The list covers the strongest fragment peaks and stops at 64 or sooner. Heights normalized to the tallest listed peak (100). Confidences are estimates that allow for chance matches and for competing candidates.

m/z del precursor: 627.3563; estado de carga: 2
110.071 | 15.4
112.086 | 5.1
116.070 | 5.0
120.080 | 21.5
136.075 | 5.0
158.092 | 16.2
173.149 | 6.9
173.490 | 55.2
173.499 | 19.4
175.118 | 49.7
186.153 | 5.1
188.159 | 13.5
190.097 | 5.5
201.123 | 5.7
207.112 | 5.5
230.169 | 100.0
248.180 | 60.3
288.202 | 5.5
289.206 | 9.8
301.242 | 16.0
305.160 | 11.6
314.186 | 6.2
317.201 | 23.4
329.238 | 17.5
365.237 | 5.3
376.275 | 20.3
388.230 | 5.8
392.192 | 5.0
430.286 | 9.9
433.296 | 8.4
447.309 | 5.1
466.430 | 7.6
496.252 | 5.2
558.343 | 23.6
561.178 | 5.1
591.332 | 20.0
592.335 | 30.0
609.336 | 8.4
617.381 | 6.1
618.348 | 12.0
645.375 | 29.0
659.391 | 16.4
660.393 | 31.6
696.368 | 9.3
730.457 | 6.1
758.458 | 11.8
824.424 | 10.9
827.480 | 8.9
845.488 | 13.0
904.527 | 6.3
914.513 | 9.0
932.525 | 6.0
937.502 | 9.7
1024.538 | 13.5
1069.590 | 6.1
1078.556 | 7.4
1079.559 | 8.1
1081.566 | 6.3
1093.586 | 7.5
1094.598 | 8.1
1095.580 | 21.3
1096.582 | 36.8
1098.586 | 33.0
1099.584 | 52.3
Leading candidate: [TMT6plex]-SLQSISSFR (confidence 99%)
Modified residues: a TMT 6/10/11-plex tag on the N-terminus | Elemental formula: C52[13C]4H93N14[15N]O17 | Calculated mass: 1252.6978 Da | Mass error: +0.2 ppm | Intensity explained: 41% | Cleavages seen: 8 of 8 | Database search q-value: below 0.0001 | Observed mass: 1252.698 Da | Order taken from the database: none
Annotated peaks: 112.086 (imm(R-NH3)), 120.080 (imm(F)), 158.092 (y_1-NH3), 175.118 (y_1), 230.169 (tag ion), 289.206 (a_1), 305.160 (y_2-NH3), 317.201 (b_1), 392.192 (y_3-NH3), 430.286 (b_2), 496.252 (y_4), 558.343 (b_3), 609.336 (y_5), 617.381 (a_4), 618.348 (prec-H2O++), 645.375 (b_4), 696.368 (y_6), 758.458 (b_5), 824.424 (y_7), 827.480 (b_6-H2O), 845.488 (b_6), 904.527 (a_7), 914.513 (b_7-H2O), 932.525 (b_7), 937.502 (y_8)

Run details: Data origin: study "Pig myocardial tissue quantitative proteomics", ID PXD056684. Sample: Sus scrofa domesticus. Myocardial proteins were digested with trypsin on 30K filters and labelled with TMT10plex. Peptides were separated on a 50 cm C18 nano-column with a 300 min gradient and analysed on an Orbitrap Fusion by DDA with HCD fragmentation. Conditions of this sample: strain: Large White; material: myocardial tissue. Digested with trypsin. Instrument: Orbitrap Fusion (fragmentation by HCD).